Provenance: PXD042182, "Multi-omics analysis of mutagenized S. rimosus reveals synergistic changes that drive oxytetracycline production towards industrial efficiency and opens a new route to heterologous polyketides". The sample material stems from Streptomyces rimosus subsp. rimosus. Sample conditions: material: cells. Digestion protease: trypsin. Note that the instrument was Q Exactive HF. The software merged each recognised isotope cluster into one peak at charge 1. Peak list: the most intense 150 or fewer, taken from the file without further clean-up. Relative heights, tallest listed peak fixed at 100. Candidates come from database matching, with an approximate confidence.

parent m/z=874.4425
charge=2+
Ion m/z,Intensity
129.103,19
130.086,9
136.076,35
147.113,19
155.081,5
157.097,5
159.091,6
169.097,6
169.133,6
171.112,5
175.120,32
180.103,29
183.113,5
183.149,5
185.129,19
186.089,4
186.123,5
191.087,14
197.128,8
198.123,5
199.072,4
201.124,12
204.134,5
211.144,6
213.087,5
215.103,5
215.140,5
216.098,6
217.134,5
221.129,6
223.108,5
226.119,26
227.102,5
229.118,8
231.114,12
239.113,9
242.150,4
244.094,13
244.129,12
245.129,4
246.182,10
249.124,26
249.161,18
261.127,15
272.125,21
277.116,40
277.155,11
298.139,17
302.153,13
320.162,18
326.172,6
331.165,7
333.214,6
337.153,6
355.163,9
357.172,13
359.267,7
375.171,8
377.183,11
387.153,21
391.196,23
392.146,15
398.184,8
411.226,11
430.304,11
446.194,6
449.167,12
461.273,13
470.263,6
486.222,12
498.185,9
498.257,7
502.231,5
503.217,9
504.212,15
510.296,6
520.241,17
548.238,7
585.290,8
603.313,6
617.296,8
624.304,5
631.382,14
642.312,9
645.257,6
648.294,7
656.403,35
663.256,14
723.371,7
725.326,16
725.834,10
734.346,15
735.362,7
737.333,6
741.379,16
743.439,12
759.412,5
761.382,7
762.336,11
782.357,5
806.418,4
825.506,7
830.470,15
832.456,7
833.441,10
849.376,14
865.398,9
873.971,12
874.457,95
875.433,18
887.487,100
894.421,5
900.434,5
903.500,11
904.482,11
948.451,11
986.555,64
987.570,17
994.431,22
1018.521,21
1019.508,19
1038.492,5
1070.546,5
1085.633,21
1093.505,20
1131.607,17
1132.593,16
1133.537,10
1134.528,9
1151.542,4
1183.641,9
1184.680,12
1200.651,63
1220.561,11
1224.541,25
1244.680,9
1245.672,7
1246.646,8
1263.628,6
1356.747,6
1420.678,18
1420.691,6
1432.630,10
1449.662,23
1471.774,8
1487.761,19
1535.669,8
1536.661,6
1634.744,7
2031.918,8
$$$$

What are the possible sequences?
FEDGVDVVGSSPEALVK
Confidence: very high, 99%
Alternative assignments: none close

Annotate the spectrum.
ion	m/z
y1-H2O	129.103
y1-NH3	130.086
y1	147.113
int VGS-H2O	226.119
int VGS	244.129
y2	246.182
a2	249.124
int DGV	272.125
b2	277.116
int PEA	298.139
int VGSS	331.165
y3	359.267
int DGVD	387.153
b3	392.146
int PEAL	411.226
y4	430.304
b4	449.167
int PEALV	510.296
a5	520.241
b5	548.238
b6-H2O	645.257
y6	656.403
b6	663.256
y7	743.439
b7	762.336
y8	830.470
y9	887.487
y10	986.555
y11	1085.633
y12-NH3	1183.641
y12	1200.651
y14	1356.747
y15	1471.774

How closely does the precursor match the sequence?
The calculated m/z equals 874.4411; accordingly, the error equals +1.6 ppm.